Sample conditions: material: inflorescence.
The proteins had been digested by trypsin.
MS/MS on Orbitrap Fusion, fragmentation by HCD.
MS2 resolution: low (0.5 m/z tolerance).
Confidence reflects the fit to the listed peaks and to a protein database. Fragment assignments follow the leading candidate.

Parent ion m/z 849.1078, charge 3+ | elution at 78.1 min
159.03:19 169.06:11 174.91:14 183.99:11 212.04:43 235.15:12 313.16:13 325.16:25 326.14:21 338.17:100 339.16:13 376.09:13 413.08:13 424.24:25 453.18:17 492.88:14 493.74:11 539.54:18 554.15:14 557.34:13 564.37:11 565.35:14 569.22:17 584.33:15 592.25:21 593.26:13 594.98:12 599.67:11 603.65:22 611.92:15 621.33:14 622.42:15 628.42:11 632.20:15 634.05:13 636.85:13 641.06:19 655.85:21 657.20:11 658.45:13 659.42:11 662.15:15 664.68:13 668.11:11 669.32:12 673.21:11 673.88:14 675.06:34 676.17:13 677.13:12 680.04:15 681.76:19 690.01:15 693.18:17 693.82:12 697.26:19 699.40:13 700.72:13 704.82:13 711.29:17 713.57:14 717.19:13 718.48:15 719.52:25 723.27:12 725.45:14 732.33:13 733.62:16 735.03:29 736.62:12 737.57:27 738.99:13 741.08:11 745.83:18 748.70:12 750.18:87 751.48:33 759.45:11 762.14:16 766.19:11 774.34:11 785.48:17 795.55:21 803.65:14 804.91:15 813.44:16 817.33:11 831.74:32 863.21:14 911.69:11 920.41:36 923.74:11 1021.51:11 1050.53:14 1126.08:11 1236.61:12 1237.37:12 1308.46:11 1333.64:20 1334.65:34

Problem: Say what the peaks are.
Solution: 338.17 [y2], 750.18 [y6], 920.41 [y8], 592.25 [b6], 1333.64 [y12], 159.03 [W immonium], 453.18 [y3], 813.44 [b15^2], 732.33 [y6-H2O], 1236.61 [y11], 1021.51 [y9], 169.06 [b2]

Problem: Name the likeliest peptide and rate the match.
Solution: {"PAPVQVTWIGYPNTTGLPTVDYR": "secure"}

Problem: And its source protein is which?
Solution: Probable UDP-N-acetylglucosamine--peptide N-acetylglucosaminyltransferase SPINDLY (SPY, Q96301), residues 584 to 606; the same sequence is also encoded elsewhere (other genes: 3).